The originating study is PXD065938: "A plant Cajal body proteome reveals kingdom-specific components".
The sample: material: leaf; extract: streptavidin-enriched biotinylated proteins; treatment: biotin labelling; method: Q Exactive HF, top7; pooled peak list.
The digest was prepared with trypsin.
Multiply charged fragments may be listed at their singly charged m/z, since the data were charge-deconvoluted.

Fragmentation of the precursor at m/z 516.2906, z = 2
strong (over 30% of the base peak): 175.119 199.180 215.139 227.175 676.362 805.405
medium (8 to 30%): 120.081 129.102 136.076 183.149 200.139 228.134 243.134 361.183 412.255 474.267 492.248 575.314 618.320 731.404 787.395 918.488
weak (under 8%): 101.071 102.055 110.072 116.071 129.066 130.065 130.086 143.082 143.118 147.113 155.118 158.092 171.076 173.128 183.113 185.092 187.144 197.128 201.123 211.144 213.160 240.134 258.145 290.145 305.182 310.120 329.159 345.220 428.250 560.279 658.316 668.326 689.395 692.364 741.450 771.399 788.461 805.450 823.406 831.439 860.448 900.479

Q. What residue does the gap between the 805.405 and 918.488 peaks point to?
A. Spacing 113.083 -> leucine or isoleucine (L/I), residue mass 113.084.

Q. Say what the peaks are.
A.
175.119 → y1 +R
290.145 → y2 +D
361.183 → y3 +A
474.267 → y4 +L
575.314 → y5 +T
676.362 → y6 +T
805.405 → y7 +E
918.488 → y8 +L
227.175 → b2 +LL
158.092 → y1-NH3
787.395 → y7-H2O
900.479 → y8-H2O
199.180 → a2
187.144 → int(TL-CO)
197.128 → int(TL-H2O)
215.139 → int(TL)
243.134 → int(LE)
102.055 → immonium E

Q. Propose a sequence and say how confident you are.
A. LLETTLADR
Assignment confidence: 99%

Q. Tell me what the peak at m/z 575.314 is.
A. Identity of m/z 575.314: y5 - the last 5 residues (TLADR), charge 1+.

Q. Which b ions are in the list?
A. b2.

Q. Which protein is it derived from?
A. N-alpha-acetyltransferase 15, NatA auxiliary subunit-like isoform X1 (LOC104228252, A0A1U7WKB3, Nicotiana sylvestris), residues 822 to 830.